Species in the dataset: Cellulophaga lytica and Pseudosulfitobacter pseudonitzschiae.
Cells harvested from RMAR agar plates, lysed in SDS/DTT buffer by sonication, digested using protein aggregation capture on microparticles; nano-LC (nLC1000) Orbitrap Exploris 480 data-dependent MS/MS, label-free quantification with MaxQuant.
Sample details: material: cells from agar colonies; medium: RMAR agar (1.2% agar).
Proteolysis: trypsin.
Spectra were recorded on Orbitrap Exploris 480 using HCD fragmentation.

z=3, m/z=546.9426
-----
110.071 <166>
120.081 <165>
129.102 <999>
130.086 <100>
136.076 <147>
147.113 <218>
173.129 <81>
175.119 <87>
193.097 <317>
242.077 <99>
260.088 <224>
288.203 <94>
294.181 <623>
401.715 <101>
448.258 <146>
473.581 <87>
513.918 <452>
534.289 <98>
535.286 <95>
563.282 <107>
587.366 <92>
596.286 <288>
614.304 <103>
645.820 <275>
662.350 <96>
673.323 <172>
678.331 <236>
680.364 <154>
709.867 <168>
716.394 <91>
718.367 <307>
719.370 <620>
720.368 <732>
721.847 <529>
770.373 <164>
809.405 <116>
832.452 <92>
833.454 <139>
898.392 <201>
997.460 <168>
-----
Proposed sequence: GYKVTGSHEGTLDFK
Certainty: 0.99
PTMs: none
Theoretical neutral mass: 1637.8049 Da
Protein: YceI family protein (Celly_0543, F0RA49)
Organism: Cellulophaga lytica
Neutral mass: 1637.806 Da
Order taken from the database: G1-Y2, T5-H8, G10-D13
Fragment annotation:
110.071	imm. H
120.081	imm. F
129.102	y(1)-18
130.086	y(1)-17
136.076	imm. Y
147.113	y(1)
193.097	a(2)
294.181	y(2)
448.258	b(4)
473.581	y(13)(3+)
596.286	y(11)(2+)
645.820	y(12)(2+)
662.350	y(6)-18
673.323	b(13)(2+)
680.364	y(6)
709.867	y(13)(2+)
809.405	y(7)